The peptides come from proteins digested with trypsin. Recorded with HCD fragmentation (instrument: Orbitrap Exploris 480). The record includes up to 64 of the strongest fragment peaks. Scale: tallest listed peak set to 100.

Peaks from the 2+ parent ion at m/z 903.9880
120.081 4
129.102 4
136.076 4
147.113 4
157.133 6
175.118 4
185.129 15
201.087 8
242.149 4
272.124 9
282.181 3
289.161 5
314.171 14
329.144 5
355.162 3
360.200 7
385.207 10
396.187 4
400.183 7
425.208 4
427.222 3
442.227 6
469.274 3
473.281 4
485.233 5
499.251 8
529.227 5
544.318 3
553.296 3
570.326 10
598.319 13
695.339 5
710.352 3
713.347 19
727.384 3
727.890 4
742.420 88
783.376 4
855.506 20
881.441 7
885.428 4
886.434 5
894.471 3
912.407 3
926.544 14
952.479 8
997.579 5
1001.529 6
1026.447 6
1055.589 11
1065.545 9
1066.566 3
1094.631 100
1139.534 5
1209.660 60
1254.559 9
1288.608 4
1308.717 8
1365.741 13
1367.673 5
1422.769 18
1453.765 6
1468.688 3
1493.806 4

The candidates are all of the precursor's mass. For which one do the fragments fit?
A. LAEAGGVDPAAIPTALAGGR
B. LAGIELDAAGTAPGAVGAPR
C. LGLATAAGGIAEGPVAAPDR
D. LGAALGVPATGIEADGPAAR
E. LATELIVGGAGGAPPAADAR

Option A: LAEAGGVDPAAIPTALAGGR.

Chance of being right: 99%
Peaks accounted for:
ion	m/z
a2	157.13
y1	175.12
b2	185.13
internal-AE	201.09
internal-LAG	242.15
internal-AEA	272.12
internal-AIP	282.18
y3	289.16
b3	314.17
internal-AEAG	329.14
internal-DPAA	355.16
y4	360.20
b4	385.21
b5	442.23
y5	473.28
b6	499.25
y6	544.32
a7	570.33
b7	598.32
b8-H2O	695.34
b8	713.35
y8	742.42
y9	855.51
b10	881.44
y10	926.54
b11	952.48
y11	997.58
b12	1065.55
y12	1094.63
y13	1209.66
y14	1308.72
y15	1365.74
y16	1422.77
y17	1493.81
Probable co-eluting peptide: AGNPTLDLNSDWVDYK [z=2] - y1 147.11, y5 710.35, y7 912.41, y8 1026.45, y9 1139.53, y10 1254.56, y12 1468.69